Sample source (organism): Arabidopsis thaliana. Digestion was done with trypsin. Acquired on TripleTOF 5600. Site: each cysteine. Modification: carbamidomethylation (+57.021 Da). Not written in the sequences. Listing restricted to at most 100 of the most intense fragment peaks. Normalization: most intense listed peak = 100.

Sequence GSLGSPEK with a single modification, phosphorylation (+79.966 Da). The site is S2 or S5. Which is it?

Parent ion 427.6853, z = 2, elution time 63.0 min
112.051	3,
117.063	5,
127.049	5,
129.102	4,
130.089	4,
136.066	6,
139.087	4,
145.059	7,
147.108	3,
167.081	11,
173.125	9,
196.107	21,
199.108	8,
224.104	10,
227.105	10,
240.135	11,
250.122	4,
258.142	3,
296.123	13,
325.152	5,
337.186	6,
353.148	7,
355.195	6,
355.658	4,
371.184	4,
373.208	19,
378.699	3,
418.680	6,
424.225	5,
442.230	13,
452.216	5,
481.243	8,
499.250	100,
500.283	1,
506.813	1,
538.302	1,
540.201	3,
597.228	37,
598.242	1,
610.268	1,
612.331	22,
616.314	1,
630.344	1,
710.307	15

With the modification at S5, the peptide reads GSLGS[Phospho]PEK. Compatible with b2 at 145.059, y5 at 597.228 and y6 at 710.307: S5. Not compatible: S2.

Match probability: 99%
Annotation:
| m/z | ion |
|---|---|
| 373.208 | y3 |
| 540.201 | y4 |
| 597.228 | y5 |
| 710.307 | y6 |
| 355.658 | y6++ |
| 145.059 | b2 |
| 258.142 | b3 |
| 129.102 | y1-H2O |
| 130.089 | y1-NH3 |
| 355.195 | y3-H2O |
| 442.230 | y4-H3PO4 |
| 499.250 | y5-H3PO4 |
| 612.331 | y6-H3PO4 |
| 127.049 | b2-H2O |
| 240.135 | b3-H2O |
| 481.243 | b6-H3PO4 |
| 610.268 | b7-H3PO4 |
| 117.063 | a2 |
| 378.699 | parent-H3PO4++ |
| 418.680 | parent-H2O++ |